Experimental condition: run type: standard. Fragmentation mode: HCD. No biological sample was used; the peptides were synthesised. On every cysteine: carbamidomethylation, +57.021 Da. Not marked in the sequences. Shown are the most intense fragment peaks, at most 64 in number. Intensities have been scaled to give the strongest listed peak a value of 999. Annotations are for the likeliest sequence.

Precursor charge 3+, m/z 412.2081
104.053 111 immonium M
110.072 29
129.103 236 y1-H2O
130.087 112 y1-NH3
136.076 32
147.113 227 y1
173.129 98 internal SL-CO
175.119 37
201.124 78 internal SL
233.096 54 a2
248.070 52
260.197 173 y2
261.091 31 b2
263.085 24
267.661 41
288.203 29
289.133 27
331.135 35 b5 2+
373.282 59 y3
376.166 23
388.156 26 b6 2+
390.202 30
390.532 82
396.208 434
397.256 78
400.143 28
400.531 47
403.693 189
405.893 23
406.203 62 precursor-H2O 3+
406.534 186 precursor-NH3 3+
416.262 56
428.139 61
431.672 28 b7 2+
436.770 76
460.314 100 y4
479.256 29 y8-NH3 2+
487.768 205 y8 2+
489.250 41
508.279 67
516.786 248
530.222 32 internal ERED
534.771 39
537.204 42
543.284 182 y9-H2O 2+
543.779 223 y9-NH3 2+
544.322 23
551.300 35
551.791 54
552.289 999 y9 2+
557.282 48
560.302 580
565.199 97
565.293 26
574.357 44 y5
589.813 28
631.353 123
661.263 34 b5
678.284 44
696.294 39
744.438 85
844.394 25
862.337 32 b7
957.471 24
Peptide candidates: {"MEREDNSLLK": "firm, 99%"}
Calculated mass: 1233.6023 Da
Error: +0.1 ppm
Matched intensity: 53%
Cleavages seen: 7 of 9
Residues the ladder does not order: R3-D5